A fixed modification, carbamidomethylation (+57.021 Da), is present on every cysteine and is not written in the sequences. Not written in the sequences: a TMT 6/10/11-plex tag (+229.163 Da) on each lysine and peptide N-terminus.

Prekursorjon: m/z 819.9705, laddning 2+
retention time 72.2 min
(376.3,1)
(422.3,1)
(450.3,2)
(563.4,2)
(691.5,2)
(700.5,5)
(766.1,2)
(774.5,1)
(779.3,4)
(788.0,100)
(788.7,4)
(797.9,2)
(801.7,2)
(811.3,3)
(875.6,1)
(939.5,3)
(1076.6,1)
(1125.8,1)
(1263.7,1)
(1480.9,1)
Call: GYIQM(+15.99)TPLNK, probability 90%
Formula: C68[13C]8H125N15[15N]2O20S; Theoretical neutral mass: 1637.9217 Da; Precursor mass error: +2.9 ppm; Intensity explained: 17%; Bond coverage: 6 of 9; From protein: Multidrug resistance-associated protein 1 (ABCC1, P33527); Location: 63-72; Organism: Homo sapiens; Observed mass: 1637.926 Da; Order taken from the database: G1-Y2, P7-N9
Labelled peaks: 376.3 y1, 422.3 a2, 450.3 b2, 563.4 b3, 691.5 b4, 700.5 y4, 801.7 y5, 811.3 p-H2O²⁺, 939.5 b6, 1076.6 y7, 1263.7 b9

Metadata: Source species: Homo sapiens. Conditions of this sample: run type: fraction series; strain: Jurkat; material: cells; health: T-cell acute lymphoblastic leukemia cell line; time: 4 hours; tmt channels: vehicle (DMSO) x3, ALV1 1 µM, ALV2 1 µM; fraction: 8. The digesting enzyme was trypsin. Setup: Orbitrap Fusion Lumos, CID. Fragment tolerance: 0.5 m/z.